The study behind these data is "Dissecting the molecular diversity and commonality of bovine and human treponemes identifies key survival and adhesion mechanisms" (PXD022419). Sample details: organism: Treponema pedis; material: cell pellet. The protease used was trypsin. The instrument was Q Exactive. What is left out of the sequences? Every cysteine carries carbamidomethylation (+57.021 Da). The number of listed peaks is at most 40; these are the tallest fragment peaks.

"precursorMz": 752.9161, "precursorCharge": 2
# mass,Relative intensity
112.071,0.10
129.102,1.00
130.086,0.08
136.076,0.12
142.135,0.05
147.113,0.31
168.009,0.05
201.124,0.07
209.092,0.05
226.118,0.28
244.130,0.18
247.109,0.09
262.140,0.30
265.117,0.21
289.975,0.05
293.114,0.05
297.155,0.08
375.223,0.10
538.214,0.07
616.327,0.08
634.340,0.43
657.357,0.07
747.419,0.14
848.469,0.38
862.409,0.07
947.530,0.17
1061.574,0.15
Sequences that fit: {"ISDKNVTITGTIDK": "near certain, 99%"}
PTMs: none | Elemental formula: C64H113N17O24 | Theoretical neutral mass: 1503.8144 Da | Precursor error: +2.1 ppm | Intensity explained: 73% | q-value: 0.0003 | Protein match: Lipoprotein (TPE_1566, S6A443) | Precursor neutral mass: 1503.818 Da | Order not shown by the fragments: I1-S2, D3-K4, T9-T11
Interpreted peaks: 129.102 is y1-H2O; 130.086 is y1-NH3; 147.113 is y1; 201.124 is b2; 244.130 is y2-H2O; 262.140 is y2; 375.223 is y3; 616.327 is y6-H2O; 634.340 is y6; 657.357 is b6; 747.419 is y7; 848.469 is y8; 947.530 is y9; 1061.574 is y10